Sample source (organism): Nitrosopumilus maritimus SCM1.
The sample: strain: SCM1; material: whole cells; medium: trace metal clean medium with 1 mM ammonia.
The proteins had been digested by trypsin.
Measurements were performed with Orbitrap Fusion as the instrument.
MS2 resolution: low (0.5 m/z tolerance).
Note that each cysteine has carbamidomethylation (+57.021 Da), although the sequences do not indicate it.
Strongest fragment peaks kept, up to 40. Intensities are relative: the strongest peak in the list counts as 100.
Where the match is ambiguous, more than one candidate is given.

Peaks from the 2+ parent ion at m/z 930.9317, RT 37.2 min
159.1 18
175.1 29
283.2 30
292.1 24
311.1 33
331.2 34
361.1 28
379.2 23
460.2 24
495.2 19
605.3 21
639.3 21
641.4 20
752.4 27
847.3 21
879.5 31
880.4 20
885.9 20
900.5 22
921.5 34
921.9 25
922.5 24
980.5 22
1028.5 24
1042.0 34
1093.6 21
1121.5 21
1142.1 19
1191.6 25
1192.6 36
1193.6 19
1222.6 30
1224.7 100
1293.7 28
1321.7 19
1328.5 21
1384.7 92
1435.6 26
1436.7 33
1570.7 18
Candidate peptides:
#1 EFYQAEIEVFCNPSK: almost certain
Molecular formula: C84H121N19O27S
Monoisotopic mass: 1859.8400 Da
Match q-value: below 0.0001
Source protein: glycine--tRNA ligase (Nmar_0063, A9A554)
Location: 208-222
Protein's organism: Nitrosopumilus maritimus
Precursor neutral mass: 1859.849 Da
Stretches of unproven order: E1-Q4, E8-V9, C11-N12, P13-K15
Assignments: 331.2 = y3; 605.3 = y5; 639.3 = b5; 752.4 = y6; 921.5 = parent-H2O^2+; 980.5 = y8; 1093.6 = y9; 1222.6 = y10; 1293.7 = y11